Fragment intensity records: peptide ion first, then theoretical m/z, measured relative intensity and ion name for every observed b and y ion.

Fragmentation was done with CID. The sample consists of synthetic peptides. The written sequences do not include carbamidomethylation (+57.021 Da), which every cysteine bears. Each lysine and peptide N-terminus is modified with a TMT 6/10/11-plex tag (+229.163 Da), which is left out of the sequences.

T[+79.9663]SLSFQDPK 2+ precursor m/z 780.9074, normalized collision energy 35
m/z: 376.276 | intensity: 60 | ion: y1
m/z: 411.184 | intensity: 40 | ion: b1
m/z: 473.328 | intensity: 999 | ion: y2
m/z: 475.761 | intensity: 30 | ion: y6++
m/z: 588.355 | intensity: 20 | ion: y3
m/z: 611.300 | intensity: 30 | ion: b3
m/z: 698.332 | intensity: 10 | ion: b4
m/z: 716.414 | intensity: 20 | ion: y4
m/z: 845.401 | intensity: 10 | ion: b5
m/z: 863.482 | intensity: 30 | ion: y5
m/z: 950.514 | intensity: 50 | ion: y6
m/z: 973.459 | intensity: 40 | ion: b6
m/z: 1063.599 | intensity: 20 | ion: y7
m/z: 1088.486 | intensity: 699 | ion: b7
m/z: 1150.631 | intensity: 80 | ion: y8

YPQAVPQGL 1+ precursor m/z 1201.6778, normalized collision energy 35
m/z: 393.234 | intensity: 80 | ion: b1
m/z: 414.235 | intensity: 60 | ion: y4
m/z: 618.345 | intensity: 100 | ion: b3
m/z: 689.382 | intensity: 380 | ion: b4
m/z: 788.450 | intensity: 999 | ion: b5
m/z: 809.452 | intensity: 150 | ion: y8
m/z: 1013.562 | intensity: 50 | ion: b7
m/z: 1070.583 | intensity: 30 | ion: b8

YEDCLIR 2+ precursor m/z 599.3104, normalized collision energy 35
m/z: 175.119 | intensity: 50 | ion: y1
m/z: 288.203 | intensity: 10 | ion: y2
m/z: 393.234 | intensity: 60 | ion: b1
m/z: 401.287 | intensity: 20 | ion: y3
m/z: 522.276 | intensity: 120 | ion: b2
m/z: 561.318 | intensity: 999 | ion: y4
m/z: 637.303 | intensity: 939 | ion: b3
m/z: 676.345 | intensity: 130 | ion: y5
m/z: 797.334 | intensity: 150 | ion: b4
m/z: 805.387 | intensity: 80 | ion: y6
m/z: 910.418 | intensity: 300 | ion: b5
m/z: 1023.502 | intensity: 230 | ion: b6

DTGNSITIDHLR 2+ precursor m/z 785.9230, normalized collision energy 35
m/z: 288.203 | intensity: 20 | ion: y2
m/z: 345.197 | intensity: 160 | ion: b1
m/z: 425.262 | intensity: 769 | ion: y3
m/z: 446.245 | intensity: 30 | ion: b2
m/z: 503.266 | intensity: 20 | ion: b3
m/z: 540.289 | intensity: 60 | ion: y4
m/z: 613.828 | intensity: 10 | ion: y11++
m/z: 617.309 | intensity: 80 | ion: b4
m/z: 642.325 | intensity: 130 | ion: b10++
m/z: 653.373 | intensity: 40 | ion: y5
m/z: 698.867 | intensity: 90 | ion: b11++
m/z: 704.341 | intensity: 130 | ion: b5
m/z: 754.421 | intensity: 160 | ion: y6
m/z: 817.425 | intensity: 110 | ion: b6
m/z: 867.505 | intensity: 60 | ion: y7
m/z: 918.473 | intensity: 90 | ion: b7
m/z: 954.537 | intensity: 50 | ion: y8
m/z: 1031.557 | intensity: 60 | ion: b8
m/z: 1068.580 | intensity: 30 | ion: y9
m/z: 1125.601 | intensity: 60 | ion: y10
m/z: 1146.584 | intensity: 999 | ion: b9
m/z: 1226.649 | intensity: 170 | ion: y11
m/z: 1283.643 | intensity: 40 | ion: b10
m/z: 1396.727 | intensity: 70 | ion: b11